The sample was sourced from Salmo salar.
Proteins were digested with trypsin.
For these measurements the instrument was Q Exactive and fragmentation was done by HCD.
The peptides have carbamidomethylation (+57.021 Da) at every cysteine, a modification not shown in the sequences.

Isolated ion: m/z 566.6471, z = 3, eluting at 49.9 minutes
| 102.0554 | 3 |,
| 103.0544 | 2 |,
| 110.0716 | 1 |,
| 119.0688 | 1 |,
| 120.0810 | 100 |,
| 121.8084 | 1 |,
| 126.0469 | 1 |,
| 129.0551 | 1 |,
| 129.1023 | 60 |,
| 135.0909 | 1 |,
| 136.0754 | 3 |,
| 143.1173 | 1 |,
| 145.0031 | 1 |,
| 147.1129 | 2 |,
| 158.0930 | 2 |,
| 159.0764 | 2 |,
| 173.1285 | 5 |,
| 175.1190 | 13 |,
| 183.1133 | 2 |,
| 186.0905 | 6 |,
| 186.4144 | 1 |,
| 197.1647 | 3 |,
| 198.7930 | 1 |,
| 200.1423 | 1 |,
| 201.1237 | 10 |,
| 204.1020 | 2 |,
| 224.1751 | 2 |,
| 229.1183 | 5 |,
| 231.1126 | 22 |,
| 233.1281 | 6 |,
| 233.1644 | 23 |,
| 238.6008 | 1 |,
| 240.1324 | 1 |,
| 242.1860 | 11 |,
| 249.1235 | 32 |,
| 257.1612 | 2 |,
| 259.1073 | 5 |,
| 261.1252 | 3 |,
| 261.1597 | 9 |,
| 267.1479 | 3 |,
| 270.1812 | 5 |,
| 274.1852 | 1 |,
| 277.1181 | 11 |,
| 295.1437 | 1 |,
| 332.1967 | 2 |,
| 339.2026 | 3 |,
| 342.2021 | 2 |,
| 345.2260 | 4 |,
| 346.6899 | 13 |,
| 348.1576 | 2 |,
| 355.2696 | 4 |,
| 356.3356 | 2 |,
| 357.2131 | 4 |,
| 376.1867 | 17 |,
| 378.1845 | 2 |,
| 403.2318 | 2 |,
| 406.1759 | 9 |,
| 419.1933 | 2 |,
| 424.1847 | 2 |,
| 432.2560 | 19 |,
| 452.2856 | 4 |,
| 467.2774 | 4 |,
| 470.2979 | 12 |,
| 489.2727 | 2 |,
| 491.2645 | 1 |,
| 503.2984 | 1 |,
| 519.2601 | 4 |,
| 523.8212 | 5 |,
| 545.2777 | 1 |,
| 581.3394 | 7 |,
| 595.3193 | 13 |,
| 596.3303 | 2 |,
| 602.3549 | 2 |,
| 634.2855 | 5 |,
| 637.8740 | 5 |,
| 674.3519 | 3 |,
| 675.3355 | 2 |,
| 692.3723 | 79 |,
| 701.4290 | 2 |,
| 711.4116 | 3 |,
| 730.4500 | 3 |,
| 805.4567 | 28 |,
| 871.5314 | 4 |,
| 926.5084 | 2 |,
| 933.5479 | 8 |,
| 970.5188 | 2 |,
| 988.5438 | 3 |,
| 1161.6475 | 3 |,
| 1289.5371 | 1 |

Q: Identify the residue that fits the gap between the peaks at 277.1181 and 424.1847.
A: Delta = 147.0666; match: phenylalanine (F) (residue mass 147.0684).

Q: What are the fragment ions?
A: a1 at 102.0554, immonium F at 120.0810, immonium Y at 136.0754, y1-NH3 at 158.0930, internal SA at 159.0764, y1 at 175.1190, internal ID-CO at 201.1237, internal ID at 229.1183, internal PY-CO at 233.1281, internal FI-CO at 233.1644, internal LK at 242.1860, a2 at 249.1235, y2-NH3 at 257.1612, b2-H2O at 259.1073, internal PY at 261.1252, internal FI at 261.1597, internal FF-CO at 267.1479, y2 at 274.1852, b2 at 277.1181, internal FF at 295.1437, internal IDL at 342.2021, y3 at 345.2260, y6++ at 346.6899, internal PYS at 348.1576, internal LKL at 355.2696, internal DLK at 357.2131, internal FID at 376.1867, y7++ at 403.2318, b3-H2O at 406.1759, internal PYSA at 419.1933, b3 at 424.1847, y4 at 432.2560, y8++ at 467.2774, internal IDLK at 470.2979, internal FIDL at 489.2727, b4-H2O at 519.2601, y9++ at 523.8212, y10++ at 581.3394, y5 at 595.3193, b5-H2O at 634.2855, y11++ at 637.8740, y6 at 692.3723, y12++ at 711.4116, y7 at 805.4567, y8 at 933.5479, b8-H2O at 988.5438

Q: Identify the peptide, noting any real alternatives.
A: EFFIDLKLPYSAVR
P(correct): 99%
Alternatives: -

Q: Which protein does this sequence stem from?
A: Complement C3 (LOC106595495, A0A1S3QRL5), residues 833 to 846; the same sequence is also encoded elsewhere (other genes: 2).

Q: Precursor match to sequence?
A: The theoretical m/z is 566.6469, which gives an error of +0.4 ppm.

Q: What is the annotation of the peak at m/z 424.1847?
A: The peak at m/z 424.1847 is the ion b3, which here means the first 3 residues (EFF), charge 1+.

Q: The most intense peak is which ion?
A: The ion immonium F accounts for m/z 120.0810: the immonium ion of phenylalanine.